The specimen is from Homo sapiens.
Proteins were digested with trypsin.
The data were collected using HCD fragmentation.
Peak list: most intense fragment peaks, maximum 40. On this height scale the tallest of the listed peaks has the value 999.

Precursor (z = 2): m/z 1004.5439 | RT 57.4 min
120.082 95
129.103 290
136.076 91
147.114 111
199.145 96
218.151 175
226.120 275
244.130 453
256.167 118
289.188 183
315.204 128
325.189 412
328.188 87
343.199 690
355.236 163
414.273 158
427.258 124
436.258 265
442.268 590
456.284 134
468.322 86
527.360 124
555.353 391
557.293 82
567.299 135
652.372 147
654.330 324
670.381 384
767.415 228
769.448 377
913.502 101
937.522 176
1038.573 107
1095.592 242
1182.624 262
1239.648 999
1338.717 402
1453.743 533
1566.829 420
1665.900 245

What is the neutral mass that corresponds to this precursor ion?
Result 2007.073 Da; calc: (m/z − 1.00728) × 2.

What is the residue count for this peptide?
20 residues long.

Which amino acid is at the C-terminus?
Lysine, K.

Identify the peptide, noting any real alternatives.
* DKVVLDVGSGTGILSMFAAK: 99%

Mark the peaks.
120.082 -> immonium F, 129.103 -> y1-H2O, 147.114 -> y1, 199.145 -> internal VV, 218.151 -> y2, 226.120 -> b2-H2O, 244.130 -> b2, 289.188 -> y3, 315.204 -> a3, 325.189 -> b3-H2O, 328.188 -> internal VLD, 343.199 -> b3, 414.273 -> a4, 427.258 -> internal VVLD, 436.258 -> y4, 442.268 -> b4, 527.360 -> a5, 555.353 -> b5, 567.299 -> y5, 652.372 -> b6-H2O, 654.330 -> y6, 670.381 -> b6, 767.415 -> y7, 769.448 -> b7, 913.502 -> b9, 937.522 -> y9, 1038.573 -> y10, 1095.592 -> y11, 1182.624 -> y12, 1239.648 -> y13, 1338.717 -> y14, 1453.743 -> y15, 1566.829 -> y16, 1665.900 -> y17

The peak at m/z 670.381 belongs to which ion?
The peak at m/z 670.381 is b6: the first 6 residues (DKVVLD), charge 1+.